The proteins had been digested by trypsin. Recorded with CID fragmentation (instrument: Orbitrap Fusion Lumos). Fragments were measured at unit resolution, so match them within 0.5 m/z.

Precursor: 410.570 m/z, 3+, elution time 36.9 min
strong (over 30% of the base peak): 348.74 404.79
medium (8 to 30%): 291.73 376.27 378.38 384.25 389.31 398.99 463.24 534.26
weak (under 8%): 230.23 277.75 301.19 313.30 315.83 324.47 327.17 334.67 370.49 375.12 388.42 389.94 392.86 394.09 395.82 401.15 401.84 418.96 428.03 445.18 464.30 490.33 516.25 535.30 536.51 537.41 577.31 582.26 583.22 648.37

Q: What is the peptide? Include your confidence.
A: (tmt)-SQHNASK(tmt)
Probability: 95%
Alternatives: none

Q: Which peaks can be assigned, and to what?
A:
  404.79 parent-H2O^3
  348.74 b_4^2
  384.25 b_5^2 or y_5-H2O^2
  463.24 y_2
  534.26 y_3
  291.73 b_3^2
  376.27 y_1
  582.26 b_3
  445.18 b_2
  648.37 y_4
  516.25 y_3-H2O
  464.30 y_2 isotope
  535.30 y_3 isotope
  583.22 b_3 isotope